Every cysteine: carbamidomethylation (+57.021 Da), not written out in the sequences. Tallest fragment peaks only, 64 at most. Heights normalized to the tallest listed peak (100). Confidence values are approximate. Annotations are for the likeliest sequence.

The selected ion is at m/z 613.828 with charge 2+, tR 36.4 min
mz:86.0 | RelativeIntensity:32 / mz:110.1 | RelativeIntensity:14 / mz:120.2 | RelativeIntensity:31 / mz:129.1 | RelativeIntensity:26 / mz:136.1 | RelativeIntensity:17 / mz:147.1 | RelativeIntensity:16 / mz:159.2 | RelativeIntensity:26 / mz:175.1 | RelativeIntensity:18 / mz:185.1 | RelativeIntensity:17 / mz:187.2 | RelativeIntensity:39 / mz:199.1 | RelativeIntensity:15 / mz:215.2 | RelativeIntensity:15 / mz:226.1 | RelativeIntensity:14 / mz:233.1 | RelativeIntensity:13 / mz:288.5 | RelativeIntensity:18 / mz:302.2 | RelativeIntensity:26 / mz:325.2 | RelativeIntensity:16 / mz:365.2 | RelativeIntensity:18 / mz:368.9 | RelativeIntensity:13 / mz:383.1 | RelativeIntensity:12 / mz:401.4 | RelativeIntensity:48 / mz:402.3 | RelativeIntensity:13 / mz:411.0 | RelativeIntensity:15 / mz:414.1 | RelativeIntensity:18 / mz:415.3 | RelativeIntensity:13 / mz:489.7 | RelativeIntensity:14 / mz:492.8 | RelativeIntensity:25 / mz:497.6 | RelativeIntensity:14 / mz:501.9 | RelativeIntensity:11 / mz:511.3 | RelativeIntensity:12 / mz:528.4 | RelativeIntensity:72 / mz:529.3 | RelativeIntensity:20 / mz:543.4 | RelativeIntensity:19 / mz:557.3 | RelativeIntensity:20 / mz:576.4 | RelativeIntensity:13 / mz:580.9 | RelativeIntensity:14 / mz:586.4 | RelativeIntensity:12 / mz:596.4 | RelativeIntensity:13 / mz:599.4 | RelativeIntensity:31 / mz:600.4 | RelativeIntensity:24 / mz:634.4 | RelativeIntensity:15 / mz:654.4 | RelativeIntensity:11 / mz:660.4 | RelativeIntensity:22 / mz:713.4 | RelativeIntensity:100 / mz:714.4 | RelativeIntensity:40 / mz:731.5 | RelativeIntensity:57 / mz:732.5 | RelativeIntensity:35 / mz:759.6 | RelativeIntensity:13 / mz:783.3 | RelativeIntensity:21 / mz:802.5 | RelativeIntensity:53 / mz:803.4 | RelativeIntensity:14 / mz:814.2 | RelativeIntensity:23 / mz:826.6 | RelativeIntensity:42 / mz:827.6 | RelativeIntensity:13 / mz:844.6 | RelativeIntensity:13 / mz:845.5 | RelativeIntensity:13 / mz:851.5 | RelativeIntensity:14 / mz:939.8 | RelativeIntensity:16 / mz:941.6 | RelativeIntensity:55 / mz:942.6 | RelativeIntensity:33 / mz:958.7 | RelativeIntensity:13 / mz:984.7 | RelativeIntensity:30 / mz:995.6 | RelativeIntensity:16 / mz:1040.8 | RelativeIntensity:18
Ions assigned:
175.1 → y1
528.4 → y5
599.4 → y6
713.4 → y7
826.6 → y8
941.6 → y9
1040.8 → y10
187.2 → b2
401.4 → b4
995.6 → b10
511.3 → y5-NH3
159.2 → a2
86.0 → imm L/I
402.3 → b4 iso1
529.3 → y5 iso1
714.4 → y7 iso1
827.6 → y8 iso1
942.6 → y9 iso1
Peptide call: VSVDINAPQAGR - 0.99
Molecular formula: C51H87N17O18; Cleavages seen: 8 of 11; Protein match: dihydrolipoyllysine-residue succinyltransferase (TGME49_219550, A0A125YJF1); Residues: 135-146; Species: Toxoplasma gondii; Neutral mass: 1225.641 Da; Stretches of unproven order: V1-S2, P8-A10

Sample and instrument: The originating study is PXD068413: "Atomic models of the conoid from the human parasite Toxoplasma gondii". Species of origin: Toxoplasma gondii. Protein digestion was performed with trypsin. The peptides were measured on Orbitrap Eclipse. Fragment tolerance: 0.5 m/z.